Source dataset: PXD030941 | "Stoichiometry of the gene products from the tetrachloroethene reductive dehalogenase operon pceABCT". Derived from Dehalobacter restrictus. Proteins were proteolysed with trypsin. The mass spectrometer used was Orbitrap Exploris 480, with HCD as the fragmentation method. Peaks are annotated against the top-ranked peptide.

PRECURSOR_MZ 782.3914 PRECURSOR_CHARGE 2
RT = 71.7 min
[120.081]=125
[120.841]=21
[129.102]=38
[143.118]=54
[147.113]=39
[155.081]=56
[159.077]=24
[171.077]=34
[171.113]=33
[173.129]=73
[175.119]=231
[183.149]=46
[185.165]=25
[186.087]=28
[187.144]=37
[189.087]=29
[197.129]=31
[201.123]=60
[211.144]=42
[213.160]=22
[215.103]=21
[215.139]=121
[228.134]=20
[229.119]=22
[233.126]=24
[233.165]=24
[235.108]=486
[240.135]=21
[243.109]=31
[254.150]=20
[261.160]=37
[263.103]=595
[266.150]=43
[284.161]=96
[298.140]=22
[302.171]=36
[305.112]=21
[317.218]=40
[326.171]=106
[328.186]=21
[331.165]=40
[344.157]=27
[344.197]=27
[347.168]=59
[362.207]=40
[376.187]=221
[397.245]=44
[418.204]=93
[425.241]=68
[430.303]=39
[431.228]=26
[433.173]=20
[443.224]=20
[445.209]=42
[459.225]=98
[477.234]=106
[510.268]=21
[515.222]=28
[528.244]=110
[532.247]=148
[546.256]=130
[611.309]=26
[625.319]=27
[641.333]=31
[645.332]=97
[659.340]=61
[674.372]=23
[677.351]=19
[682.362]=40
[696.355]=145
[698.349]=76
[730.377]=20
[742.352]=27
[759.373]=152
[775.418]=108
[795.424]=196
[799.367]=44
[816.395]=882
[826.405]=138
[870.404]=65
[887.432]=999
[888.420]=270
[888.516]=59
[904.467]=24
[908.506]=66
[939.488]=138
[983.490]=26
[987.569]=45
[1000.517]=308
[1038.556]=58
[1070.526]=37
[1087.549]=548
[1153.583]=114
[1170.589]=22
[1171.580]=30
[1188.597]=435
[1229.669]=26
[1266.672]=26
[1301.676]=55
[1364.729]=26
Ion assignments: y1 +R = 175.119, y3 +GD = 347.168, y4 +A = 418.204, y5 +N = 532.247, y6 +L = 645.332, y7 +N = 759.373, y8 +G = 816.395, y9 +A = 887.432, y10 +L = 1000.517, y11 +S = 1087.549, y12 +T = 1188.597, y13 +L = 1301.676, b2 +DF = 263.103, b3 +L = 376.187, b4 +T = 477.234, b6 +SL = 677.351, y5-NH3 = 515.222, y7-NH3 = 742.352, y8-NH3 = 799.367, y9-NH3 = 870.404, y10-NH3 = 983.490, y11-NH3 = 1070.526, y12-H2O = 1170.589, y12-NH3 = 1171.580, b4-H2O = 459.225, b5-H2O = 546.256, b6-H2O = 659.340, b7-H2O = 730.377, a2 = 235.108, internal-TS-H2O = 171.077, internal-SL-CO = 173.129, internal-NA = 186.087, internal-LT-CO = 187.144, internal-TS = 189.087, internal-LT-H2O = 197.129, internal-SL = 201.123, internal-LT = 215.139, internal-NL = 228.134, internal-FL-CO = 233.165, internal-AGN = 243.109, internal-FL = 261.160, internal-LTS-H2O = 284.161, internal-LTS = 302.171, internal-FLT-H2O = 344.197, internal-FLT = 362.207, immonium F = 120.081
Top candidate: DFLTSLAGNLNAGDR
Est. probability: 99%
Mods: none
Elemental formula: C66H106N20O24
Theoretical neutral mass: 1562.7689 Da
Mass error: -0.4 ppm
Cleavages seen: 12 of 14
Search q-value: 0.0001
From protein: Pur operon repressor (purR, A0A857DEY4)
Position in protein: 80-94
Protein's organism: Dehalobacter restrictus
Residues the ladder does not order: D1-F2, G13-D14